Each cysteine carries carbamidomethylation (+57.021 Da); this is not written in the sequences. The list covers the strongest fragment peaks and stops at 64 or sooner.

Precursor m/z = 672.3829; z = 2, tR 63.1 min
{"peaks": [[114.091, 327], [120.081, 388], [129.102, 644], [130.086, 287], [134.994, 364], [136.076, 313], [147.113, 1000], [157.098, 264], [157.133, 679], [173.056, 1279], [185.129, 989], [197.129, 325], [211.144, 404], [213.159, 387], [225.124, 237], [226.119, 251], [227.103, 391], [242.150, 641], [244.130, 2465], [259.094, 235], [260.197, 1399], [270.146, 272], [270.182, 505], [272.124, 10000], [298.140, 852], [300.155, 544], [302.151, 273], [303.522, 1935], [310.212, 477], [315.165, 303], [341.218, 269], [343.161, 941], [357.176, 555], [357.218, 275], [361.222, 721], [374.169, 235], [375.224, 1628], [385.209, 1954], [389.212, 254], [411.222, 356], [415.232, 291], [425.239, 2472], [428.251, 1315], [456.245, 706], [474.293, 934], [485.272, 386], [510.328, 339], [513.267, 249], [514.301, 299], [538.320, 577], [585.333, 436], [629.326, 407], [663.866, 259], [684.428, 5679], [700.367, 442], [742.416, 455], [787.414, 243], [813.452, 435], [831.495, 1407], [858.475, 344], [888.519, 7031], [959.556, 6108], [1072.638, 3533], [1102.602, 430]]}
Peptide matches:
1. N[Deamidated]GVLAGFPLVDIK (confident)
Modified residues: deamidation on N1 | Formula: C63H102N14O18 | Theoretical neutral mass: 1342.7497 Da
Fragment matches:
ion	m/z
b3	272.124
y8	888.519
y9	959.556
y6	684.428
y10	1072.638
internal PLVD	425.239
a3	244.130
b4	385.209
y3	375.224
y7	831.495
y2	260.197
a5	428.251
b2	173.056
y1	147.113
internal LA	185.129
y4	474.293
b5	456.245
internal LA-28	157.133
y1-18	129.102
internal LAG	242.150
internal PLVDI	538.320
internal GVL	270.182
internal PLV	310.212
internal PL	211.144
immonium F	120.081
internal VL	213.159
a6	485.272
internal GFPL	415.232
y1-17	130.086
internal GFP	302.151
internal GVLA	341.218
internal GV	157.098
precursor-17^2	663.866
b6	513.267

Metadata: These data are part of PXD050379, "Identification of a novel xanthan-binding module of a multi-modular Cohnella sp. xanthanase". Sample from Cohnella sp. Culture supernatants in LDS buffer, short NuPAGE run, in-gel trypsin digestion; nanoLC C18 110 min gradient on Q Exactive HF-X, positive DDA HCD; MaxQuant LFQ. Sample details: strain: 56 VKM B-36720; genome: JAZDQE000000000; material: culture supernatant (secretome); extract: in-gel tryptic digest. Enzyme: trypsin. Precursors were fragmented using HCD.